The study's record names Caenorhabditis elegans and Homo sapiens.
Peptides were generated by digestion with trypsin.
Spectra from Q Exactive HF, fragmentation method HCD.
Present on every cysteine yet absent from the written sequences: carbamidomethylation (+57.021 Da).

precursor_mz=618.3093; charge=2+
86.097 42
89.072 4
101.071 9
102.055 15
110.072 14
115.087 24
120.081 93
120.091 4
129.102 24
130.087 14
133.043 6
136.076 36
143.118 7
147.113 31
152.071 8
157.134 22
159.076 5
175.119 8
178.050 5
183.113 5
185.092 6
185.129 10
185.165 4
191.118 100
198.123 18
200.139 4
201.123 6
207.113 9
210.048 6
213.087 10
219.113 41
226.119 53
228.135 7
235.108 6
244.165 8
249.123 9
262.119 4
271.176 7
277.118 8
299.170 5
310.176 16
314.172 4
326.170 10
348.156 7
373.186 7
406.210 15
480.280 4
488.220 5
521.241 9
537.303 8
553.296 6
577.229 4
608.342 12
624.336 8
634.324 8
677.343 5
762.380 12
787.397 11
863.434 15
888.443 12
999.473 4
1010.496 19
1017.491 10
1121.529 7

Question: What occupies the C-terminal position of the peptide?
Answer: Residue: lysine (K).

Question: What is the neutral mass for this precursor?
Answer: 1234.604 Da; that is (m/z − 1.00728) times 2.

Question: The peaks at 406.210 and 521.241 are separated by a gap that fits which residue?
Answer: The spacing comes out at 115.031. That corresponds to aspartate (D), residue mass 115.027.

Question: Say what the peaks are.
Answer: {"y1 +K": 147.113, "y3 +CV": 406.210, "y4 +D": 521.241, "y5 +L": 634.324, "y7 +GA": 762.380, "y8 +T": 863.434, "y9 +F": 1010.496, "b2 +PQ": 226.119, "b3 +F": 373.186, "y1-18": 129.102, "y1-17": 130.087, "y10-17": 1121.529, "a2": 198.123, "int. LDCV": 488.220, "imm. L/I": 86.097, "imm. Q": 101.071, "imm. F": 120.081, "imm. C(cam)": 133.043}

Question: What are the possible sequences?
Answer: PQFTGALDCVK 99%

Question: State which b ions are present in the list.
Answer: b2 and b3.

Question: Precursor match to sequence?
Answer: theoretical_mz=618.3081; error=+2.0 ppm.